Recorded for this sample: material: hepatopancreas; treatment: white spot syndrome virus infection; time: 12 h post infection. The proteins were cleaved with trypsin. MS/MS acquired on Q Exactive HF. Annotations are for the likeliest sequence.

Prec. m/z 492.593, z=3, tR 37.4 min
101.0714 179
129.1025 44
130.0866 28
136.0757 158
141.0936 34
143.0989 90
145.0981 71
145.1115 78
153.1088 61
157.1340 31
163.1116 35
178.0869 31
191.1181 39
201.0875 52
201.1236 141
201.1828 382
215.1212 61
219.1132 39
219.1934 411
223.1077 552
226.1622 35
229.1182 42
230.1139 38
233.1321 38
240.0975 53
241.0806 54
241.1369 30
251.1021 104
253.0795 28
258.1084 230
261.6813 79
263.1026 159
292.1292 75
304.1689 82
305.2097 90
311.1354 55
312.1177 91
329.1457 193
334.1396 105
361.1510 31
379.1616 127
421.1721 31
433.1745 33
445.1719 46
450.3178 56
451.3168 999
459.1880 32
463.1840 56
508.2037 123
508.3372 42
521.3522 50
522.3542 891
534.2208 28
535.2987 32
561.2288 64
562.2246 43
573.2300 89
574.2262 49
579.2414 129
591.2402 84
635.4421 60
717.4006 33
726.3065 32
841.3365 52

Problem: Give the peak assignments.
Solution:
y_1 +K(+304.21): 451.32
y_1 2+: 226.16
y_2 +A: 522.35
y_2 2+: 261.68
y_3 +I: 635.44
b_2 +SY: 251.10
b_3 +Q: 379.16
b_4 +E: 508.20
b_5 +A: 579.24
b_6 +F: 726.31
b_7 +D: 841.34
b_3-H2O: 361.15
b_5-H2O: 561.23
a_2: 223.11
internal AF-CO: 191.12
internal EA: 201.09
internal DI-CO: 201.12
internal AF: 219.11
internal DI: 229.12
internal QE-CO: 230.11
internal QE-H2O: 240.10
internal QE: 258.11
internal FD: 263.10
internal YQ: 292.13
internal QEA-H2O: 311.14
internal QEA: 329.15
internal AFD: 334.14
internal YQE: 421.17
internal EAFD: 463.18
immonium Q: 101.07
immonium Y: 136.08

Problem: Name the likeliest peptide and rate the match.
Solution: SYQEAFDIAK(+304.21) 0.99

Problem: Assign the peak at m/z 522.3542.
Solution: The signal at m/z 522.3542 corresponds to y_2, namely the last 2 residues (AK), charge 1+.

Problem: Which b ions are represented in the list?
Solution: b2, b3, b4, b5, b6 and b7.

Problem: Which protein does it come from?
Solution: 14-3-3 protein zeta (C7M84_000361, A0A423TWV0), residues 149 to 158.

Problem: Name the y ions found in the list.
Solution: y1, y2 and y3.